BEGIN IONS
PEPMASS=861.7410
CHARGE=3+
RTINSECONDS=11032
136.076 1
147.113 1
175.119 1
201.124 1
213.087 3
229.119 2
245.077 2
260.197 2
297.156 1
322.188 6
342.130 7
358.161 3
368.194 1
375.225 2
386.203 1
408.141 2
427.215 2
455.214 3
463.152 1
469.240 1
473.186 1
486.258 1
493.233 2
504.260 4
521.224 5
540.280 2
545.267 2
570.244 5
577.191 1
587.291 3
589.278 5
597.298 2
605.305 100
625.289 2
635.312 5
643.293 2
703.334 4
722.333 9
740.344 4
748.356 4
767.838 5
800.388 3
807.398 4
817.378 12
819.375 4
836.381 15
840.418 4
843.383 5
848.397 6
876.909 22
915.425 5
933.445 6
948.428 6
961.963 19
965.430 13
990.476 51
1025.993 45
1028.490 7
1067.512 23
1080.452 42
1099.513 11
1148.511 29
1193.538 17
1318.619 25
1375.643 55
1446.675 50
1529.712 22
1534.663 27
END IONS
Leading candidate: GGLSAM[Oxidation]AGGLGGFFNQERPDPGEFR - fairly high
Modified residues: oxidation on M6
Monoisotopic mass: 2582.1972 Da
Precursor mass error: +1.5 ppm
Share of listed intensity explained: 43%
Protein: MIF4G domain-containing protein (BN1205_016290, B9Q5H6)
Location: 2031-2055
Species: Toxoplasma gondii
Stretches of unproven order: G1-A5, G12-R18, P19-D20, P21-E23
Matched peaks:
175.119,y_1
297.156,b_4-H2O
322.188,y_2
368.194,b_5-H2O
386.203,b_5
469.240,b_6-CH4SO
540.280,b_7-CH4SO
587.291,y_5-H2O
597.298,b_8-CH4SO
605.305,y_5
643.293,b_8-H2O
817.378,y_7
848.397,y_14(2+)
876.909,y_15(2+)
933.445,y_16(2+)
961.963,y_17(2+)
990.476,y_18(2+)
1025.993,y_19(2+)
1067.512,y_20-CH4SO(2+)
1099.513,y_20(2+)

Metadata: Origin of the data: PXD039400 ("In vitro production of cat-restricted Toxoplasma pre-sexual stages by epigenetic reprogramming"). Organisms in this study: Homo sapiens and Toxoplasma gondii RH. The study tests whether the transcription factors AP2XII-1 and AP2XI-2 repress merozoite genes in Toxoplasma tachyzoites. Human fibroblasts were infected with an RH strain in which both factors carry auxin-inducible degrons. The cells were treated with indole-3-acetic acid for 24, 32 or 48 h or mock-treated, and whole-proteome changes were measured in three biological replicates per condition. The sample: strain: RH AP2XII-1 mAID / AP2XI-2 mAID; material: infected human foreskin fibroblast cells; genotype: AP2XII-1 and AP2XI-2 conditional double knockdown (auxin-inducible degron); treatment: indole-3-acetic acid (AP2 depletion); time: 48 h; medium: DMEM with 10% fetal bovine serum. Digestion was done with trypsin. Measured on Q Exactive HF.